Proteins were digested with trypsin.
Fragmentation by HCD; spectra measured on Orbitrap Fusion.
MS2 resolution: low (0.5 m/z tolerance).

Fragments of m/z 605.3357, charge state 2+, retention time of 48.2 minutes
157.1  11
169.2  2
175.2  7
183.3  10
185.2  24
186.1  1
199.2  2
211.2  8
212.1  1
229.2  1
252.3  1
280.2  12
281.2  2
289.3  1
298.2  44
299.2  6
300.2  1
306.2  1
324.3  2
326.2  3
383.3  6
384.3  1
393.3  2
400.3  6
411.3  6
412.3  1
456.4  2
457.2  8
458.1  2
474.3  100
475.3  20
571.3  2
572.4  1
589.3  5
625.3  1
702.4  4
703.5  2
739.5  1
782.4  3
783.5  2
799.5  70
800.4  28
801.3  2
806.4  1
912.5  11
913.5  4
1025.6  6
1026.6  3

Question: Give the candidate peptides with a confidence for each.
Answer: SPLLPLDPAMR, confident

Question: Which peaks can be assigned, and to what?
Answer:
474.3 → y4
799.5 → y7
298.2 → b3
800.4 → y7 M+1
185.2 → b2
475.3 → y4 M+1
280.2 → b3-H2O
157.1 → a2
912.5 → y8
457.2 → y4-NH3
175.2 → y1
383.3 → a4
411.3 → b4
1025.6 → y9
400.3 → y7^2+
589.3 → y5
702.4 → y6
913.5 → y8 M+1
1026.6 → y9 M+1
782.4 → y7-NH3
393.3 → b4-H2O
703.5 → y6 M+1
783.5 → y7-NH3 M+1
458.1 → y4-NH3 M+1
412.3 → b4 M+1
306.2 → y2

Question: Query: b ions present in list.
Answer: b2, b3 and b4.

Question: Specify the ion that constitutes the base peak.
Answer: That peak, m/z 474.3, is y4: the last 4 residues (PAMR), charge 1+.